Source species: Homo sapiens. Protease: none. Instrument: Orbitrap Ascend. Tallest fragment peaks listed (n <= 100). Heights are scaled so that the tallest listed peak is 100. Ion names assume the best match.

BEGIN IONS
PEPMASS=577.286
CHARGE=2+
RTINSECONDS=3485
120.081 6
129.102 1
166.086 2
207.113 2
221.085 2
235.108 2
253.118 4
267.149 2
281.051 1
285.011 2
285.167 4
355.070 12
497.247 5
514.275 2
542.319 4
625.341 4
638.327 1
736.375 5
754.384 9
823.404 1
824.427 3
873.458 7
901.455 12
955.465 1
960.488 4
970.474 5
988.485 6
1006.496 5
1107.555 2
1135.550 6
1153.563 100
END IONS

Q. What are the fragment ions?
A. 120.081 imm(F), 166.086 y1, 235.108 y2-H2O, 253.118 y2, 285.167 b2, 497.247 b4, 625.341 b5, 736.375 b6-H2O, 754.384 b6, 873.458 a7, 901.455 b7, 960.488 a8, 970.474 b8-H2O, 988.485 b8, 1153.563 prec

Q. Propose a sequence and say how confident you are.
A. RQPDKEFSF
Probability correct: 0.99
Other contenders: none

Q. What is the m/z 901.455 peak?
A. The peak at m/z 901.455 comes from b7, that is, the first 7 residues (RQPDKEF), charge 1+.

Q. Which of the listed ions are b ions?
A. b2, b4, b5, b6, b7 and b8.

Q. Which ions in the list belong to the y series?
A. y1 and y2.